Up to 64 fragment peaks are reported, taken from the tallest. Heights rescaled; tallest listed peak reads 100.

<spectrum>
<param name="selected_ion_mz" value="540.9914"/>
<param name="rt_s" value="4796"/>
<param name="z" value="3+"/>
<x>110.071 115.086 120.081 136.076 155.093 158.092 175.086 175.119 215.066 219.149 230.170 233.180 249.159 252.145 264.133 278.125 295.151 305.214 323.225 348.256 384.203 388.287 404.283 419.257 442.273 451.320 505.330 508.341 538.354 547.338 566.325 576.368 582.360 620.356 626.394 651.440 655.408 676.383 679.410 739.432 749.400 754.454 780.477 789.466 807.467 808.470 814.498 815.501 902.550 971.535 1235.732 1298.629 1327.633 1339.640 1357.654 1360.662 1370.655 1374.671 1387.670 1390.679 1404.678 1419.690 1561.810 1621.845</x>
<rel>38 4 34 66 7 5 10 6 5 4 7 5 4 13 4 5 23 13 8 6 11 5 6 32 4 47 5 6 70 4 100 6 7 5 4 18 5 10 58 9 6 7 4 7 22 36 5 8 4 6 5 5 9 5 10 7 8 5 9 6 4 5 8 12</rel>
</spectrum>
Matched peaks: y(1) 451.320 | y(2) 538.354 | y(3) 651.440 | y(4) 814.498 | b(1) 419.257 | b(2) 566.325 | b(3) 679.410 | b(4) 807.467 | immonium F 120.081 | immonium Y 136.076 | whole tag 305.214
Interpretation: [+304.2071]-NFIQYLSK[+304.2071]
Certainty: 0.99
PTMs: a TMTpro tag on the N-terminus and a TMTpro tag on K8 | Chemical formula: C64[13C]14H123N13[15N]4O19 | Monoisotopic mass: 1619.9532 Da | Bond coverage: 7 of 7 | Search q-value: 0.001 | Organism: Rattus norvegicus | Order not shown by the fragments: none

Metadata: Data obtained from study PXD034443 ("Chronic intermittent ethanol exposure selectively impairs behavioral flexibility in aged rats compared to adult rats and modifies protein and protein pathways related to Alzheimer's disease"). Taxon: Rattus norvegicus. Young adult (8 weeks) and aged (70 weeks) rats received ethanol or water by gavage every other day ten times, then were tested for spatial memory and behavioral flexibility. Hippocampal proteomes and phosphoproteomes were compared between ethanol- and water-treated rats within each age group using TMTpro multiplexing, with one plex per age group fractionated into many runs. Conditions of this sample: material: hippocampus; time: aged (70 weeks old at start); tmt mix: ethanol gavage and water gavage rats; fraction: 22. Digestion enzyme: trypsin. Instrument: Q Exactive HF.